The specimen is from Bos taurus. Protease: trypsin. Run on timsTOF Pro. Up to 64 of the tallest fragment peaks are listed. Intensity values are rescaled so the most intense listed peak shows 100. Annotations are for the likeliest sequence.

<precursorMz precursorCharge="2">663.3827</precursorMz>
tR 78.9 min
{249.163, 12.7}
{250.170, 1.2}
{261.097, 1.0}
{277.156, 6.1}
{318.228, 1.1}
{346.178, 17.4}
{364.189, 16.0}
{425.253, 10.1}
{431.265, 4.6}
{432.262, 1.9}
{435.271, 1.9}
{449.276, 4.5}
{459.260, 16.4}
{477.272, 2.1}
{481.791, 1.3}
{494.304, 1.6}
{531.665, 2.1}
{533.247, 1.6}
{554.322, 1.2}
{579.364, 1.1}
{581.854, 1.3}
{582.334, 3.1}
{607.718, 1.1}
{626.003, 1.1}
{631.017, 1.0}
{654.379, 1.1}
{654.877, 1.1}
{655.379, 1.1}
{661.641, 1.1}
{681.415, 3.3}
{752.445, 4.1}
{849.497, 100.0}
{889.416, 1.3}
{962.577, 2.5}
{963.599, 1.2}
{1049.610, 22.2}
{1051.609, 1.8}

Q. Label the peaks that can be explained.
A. y7 at 849.497, y9 at 1049.610, b3-H2O at 346.178, b4-H2O at 459.260, b3 at 364.189, a2 at 249.163, y7++ at 425.253, b2 at 277.156, a4 at 449.276, y6 at 752.445, y5 at 681.415, y4 at 582.334, y8 at 962.577, b4 at 477.272, y3 at 435.271, y8++ at 481.791, y10++ at 581.854, precursor-NH3++ at 654.877, precursor-NH3++ isotope at 655.379, precursor-H2O++ at 654.379

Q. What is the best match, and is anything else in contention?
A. YLSIPAVFFLR
Match confidence: high, 99%

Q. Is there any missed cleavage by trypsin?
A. Count: 0.